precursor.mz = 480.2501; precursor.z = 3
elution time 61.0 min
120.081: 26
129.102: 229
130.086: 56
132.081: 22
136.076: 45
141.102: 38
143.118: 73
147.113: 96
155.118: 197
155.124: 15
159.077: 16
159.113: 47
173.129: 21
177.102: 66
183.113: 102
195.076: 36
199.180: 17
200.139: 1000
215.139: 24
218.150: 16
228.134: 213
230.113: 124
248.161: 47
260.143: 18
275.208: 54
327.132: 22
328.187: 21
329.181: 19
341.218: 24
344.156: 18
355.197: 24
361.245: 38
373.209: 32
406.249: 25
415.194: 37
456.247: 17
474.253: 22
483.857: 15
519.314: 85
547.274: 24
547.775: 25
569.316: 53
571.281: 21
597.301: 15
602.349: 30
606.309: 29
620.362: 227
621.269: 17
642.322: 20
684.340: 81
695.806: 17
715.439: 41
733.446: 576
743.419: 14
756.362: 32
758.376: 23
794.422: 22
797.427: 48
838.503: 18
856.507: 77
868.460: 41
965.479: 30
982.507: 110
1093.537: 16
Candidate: (cam)-GITQNALDYMKK
Probability: 70%
Close rivals: another sequence or form 30%
Observed mass: 1437.728 Da
Peak annotations:
m/z 129.102: y1-H2O
m/z 130.086: y1-NH3
m/z 136.076: imm Y
m/z 147.113: y1
m/z 200.139: a2
m/z 215.139: IT internal
m/z 228.134: b2
m/z 230.113: TQ internal
m/z 260.143: MK internal
m/z 275.208: y2
m/z 329.181: b3
m/z 344.156: TQN internal
m/z 406.249: y3
m/z 415.194: TQNA internal
m/z 474.253: parent-H2O 3+
m/z 547.274: y9-NH3 2+
m/z 547.775: y9-NH3 2+ isotope
m/z 569.316: y4
m/z 571.281: b5
m/z 597.301: y10-H2O 2+
m/z 606.309: y10 2+
m/z 642.322: b6
m/z 684.340: y5
m/z 797.427: y6
m/z 868.460: y7
m/z 965.479: y8-NH3
m/z 982.507: y8
m/z 1093.537: y9-NH3

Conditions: Proteins were digested with trypsin. Spectra were recorded on Orbitrap Exploris 480 using HCD fragmentation.